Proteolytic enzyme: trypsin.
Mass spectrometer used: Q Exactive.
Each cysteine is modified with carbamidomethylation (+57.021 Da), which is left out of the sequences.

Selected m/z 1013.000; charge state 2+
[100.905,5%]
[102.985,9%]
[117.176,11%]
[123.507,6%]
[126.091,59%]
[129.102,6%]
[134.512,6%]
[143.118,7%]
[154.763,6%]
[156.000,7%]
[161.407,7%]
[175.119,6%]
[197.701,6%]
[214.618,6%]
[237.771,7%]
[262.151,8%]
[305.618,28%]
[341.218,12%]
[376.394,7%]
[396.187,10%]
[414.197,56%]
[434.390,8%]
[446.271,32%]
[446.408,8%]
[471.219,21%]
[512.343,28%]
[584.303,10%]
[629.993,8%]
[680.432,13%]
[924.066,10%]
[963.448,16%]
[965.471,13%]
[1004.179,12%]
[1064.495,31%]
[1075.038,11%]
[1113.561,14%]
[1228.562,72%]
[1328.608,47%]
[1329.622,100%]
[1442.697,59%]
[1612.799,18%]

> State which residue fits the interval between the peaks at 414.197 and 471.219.
The gap equals 57.022 and corresponds to glycine (G), which has a residue mass of 57.021.

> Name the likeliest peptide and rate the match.
NEK(+42.01)GLLTYTSWEDALSR
Estimated probability: 0.95

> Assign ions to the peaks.
175.119: y1
262.151: y2
446.271: y4
963.448: y8
1064.495: y9
1328.608: y11
414.197: b3
471.219: b4
584.303: b5
396.187: b3-H2O
341.218: int(K(+42.01)GL)
126.091: immonium K(ac)-NH3
143.118: immonium K(ac)